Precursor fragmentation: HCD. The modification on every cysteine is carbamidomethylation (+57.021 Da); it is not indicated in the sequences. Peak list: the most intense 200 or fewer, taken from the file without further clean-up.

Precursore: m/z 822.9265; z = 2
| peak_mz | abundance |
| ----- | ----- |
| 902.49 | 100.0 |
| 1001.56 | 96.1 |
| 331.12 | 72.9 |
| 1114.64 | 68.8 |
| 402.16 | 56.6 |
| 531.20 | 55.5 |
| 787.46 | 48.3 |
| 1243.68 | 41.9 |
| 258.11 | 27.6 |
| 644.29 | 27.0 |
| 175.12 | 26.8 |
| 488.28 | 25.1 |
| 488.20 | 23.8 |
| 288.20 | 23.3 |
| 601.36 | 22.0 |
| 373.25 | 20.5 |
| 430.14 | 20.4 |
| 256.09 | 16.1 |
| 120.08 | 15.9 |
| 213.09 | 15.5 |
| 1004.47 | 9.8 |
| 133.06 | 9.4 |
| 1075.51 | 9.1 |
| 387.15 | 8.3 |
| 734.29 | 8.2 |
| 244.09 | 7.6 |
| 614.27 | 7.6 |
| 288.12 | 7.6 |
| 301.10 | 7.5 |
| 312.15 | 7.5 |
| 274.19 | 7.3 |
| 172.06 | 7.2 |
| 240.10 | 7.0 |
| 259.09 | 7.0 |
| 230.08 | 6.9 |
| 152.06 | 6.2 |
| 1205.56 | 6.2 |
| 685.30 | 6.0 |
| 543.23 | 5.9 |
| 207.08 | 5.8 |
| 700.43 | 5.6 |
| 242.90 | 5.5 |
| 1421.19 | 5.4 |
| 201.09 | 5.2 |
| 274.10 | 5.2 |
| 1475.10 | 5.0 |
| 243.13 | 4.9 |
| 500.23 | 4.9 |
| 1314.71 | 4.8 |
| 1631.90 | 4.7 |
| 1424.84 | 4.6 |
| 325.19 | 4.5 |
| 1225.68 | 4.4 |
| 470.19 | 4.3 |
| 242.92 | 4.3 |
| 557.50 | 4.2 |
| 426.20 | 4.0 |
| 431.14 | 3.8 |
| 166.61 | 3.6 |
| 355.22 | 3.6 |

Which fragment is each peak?
175.12 y1; 274.19 y2; 373.25 y3; 488.28 y4; 601.36 y5; 700.43 y6; 787.46 y7; 902.49 y8; 1001.56 y9; 1114.64 y10; 1243.68 y11; 1314.71 y12; 274.10 b2; 331.12 b3; 402.16 b4; 531.20 b5; 644.29 b6; 1225.68 y11-H2O; 256.09 b2-H2O; 201.09 internal AE; 240.10 internal EGA-H2O; 243.13 internal EL; 258.11 internal EGA; 387.15 internal EGAE

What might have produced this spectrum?
1. (carb)-TEGAELVDSVLDVVR (very strong)

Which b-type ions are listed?
b2, b3, b4, b5 and b6.

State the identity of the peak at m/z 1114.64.
The ion y10 gives the peak at m/z 1114.64; it corresponds to the last 10 residues (LVDSVLDVVR), charge 1+.

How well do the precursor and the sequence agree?
Calculation gives m/z 822.9256, hence an error of +1.1 ppm.

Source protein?
Tubulin beta-3 chain (TUBB3, Q13509), residues 107 to 121; the same sequence is also encoded elsewhere (other genes: 4).